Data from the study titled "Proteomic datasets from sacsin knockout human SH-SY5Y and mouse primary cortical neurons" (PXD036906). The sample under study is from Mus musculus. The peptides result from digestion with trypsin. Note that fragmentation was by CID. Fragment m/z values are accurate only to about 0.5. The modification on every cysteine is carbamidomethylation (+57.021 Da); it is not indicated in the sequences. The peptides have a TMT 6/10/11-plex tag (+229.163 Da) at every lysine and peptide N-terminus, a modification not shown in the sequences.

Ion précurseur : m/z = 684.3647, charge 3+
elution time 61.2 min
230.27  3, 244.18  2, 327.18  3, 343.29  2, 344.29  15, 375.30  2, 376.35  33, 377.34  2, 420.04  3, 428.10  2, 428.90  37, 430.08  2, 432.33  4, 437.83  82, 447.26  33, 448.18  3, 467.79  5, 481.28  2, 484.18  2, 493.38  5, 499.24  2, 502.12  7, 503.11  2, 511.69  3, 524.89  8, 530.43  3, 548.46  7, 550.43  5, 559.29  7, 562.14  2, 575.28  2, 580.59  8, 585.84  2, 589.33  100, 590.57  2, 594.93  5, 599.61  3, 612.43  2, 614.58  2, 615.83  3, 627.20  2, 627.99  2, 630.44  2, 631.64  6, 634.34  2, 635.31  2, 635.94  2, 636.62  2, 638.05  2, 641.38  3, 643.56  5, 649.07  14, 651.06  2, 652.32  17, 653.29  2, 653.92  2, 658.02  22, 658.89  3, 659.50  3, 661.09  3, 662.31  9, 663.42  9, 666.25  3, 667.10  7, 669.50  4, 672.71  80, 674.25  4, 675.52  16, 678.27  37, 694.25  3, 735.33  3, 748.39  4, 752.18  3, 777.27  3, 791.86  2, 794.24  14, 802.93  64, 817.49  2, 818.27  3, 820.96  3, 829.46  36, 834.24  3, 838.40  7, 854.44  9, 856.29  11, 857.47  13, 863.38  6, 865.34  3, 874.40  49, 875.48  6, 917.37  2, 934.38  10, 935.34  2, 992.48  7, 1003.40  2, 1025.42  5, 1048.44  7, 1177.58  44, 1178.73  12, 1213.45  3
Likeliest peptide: NPPPLDANEPDNTAK (secure, 99%)
Modified residues: only the fixed ones; Formula: C83[13C]8H145N21[15N]2O30; Calculated monoisotopic mass: 2050.0737 Da; Precursor error: -0.7 ppm; Bond coverage: 10 of 14; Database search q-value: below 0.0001; From protein: Lipoyl synthase, mitochondrial (Lias, Q99M04); Position in protein: 150-164
Peaks accounted for: b1 = 344.29, y1 = 376.35, y1+i = 377.34, y6^2 = 437.83, y2 = 447.26, y2+i = 448.18, y3 = 548.46, y8^2 = 559.29, b9^2 = 589.33, y9^2 = 594.93, y10^2 = 652.32, y4 = 662.31, prec-H2O^3 = 678.27, b5 = 748.39, b13-H2O^2 or b13-NH3^2 = 794.24, b13^2 = 802.93, b14-H2O^2 = 829.46, b14^2 = 838.40, y14^2 = 854.44, y6-NH3 = 857.47, b6 = 863.38, y6 = 874.40, y6+i = 875.48, b7 = 934.38, b7+i = 935.34, y7 = 1003.40, b8 = 1048.44, b9 = 1177.58, b9+i = 1178.73